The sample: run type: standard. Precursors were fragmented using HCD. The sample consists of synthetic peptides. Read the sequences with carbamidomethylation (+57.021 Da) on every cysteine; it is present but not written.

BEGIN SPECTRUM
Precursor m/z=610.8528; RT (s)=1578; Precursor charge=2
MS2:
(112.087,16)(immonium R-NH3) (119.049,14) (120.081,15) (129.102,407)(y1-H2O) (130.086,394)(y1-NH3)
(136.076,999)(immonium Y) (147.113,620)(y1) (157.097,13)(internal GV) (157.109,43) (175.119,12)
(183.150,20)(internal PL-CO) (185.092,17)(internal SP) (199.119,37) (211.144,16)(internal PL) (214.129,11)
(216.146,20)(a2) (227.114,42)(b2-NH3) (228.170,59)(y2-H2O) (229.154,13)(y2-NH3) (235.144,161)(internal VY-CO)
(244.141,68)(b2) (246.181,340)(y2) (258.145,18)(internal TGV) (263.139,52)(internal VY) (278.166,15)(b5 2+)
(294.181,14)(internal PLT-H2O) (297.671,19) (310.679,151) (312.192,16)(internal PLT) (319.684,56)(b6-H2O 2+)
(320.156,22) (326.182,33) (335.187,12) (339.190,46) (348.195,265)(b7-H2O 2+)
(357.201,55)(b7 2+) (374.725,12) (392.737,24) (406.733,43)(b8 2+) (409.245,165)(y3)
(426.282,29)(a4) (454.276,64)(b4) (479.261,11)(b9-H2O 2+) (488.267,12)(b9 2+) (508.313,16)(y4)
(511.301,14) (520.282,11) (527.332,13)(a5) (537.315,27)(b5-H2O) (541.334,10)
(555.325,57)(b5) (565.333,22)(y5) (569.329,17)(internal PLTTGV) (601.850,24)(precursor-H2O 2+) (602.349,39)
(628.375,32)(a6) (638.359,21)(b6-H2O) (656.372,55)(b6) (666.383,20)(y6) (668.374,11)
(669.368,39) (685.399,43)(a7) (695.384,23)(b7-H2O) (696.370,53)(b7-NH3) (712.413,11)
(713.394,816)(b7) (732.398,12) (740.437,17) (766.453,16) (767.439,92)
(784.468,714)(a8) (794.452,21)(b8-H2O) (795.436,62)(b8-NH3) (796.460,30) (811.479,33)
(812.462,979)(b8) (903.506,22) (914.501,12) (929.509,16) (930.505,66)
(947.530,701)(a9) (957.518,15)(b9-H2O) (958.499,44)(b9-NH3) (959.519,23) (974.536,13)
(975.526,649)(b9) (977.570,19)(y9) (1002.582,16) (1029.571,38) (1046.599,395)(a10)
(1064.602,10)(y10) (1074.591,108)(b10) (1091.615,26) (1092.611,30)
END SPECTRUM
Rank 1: RSPLTTGVYVK (prob. 99%)
Elemental formula: C55H93N15O16 | Precursor mass error: -1.2 ppm | Matched intensity: 90% | Bond coverage: 9 of 10 | Measured neutral mass: 1219.691 Da | Residues the ladder does not order: P3-L4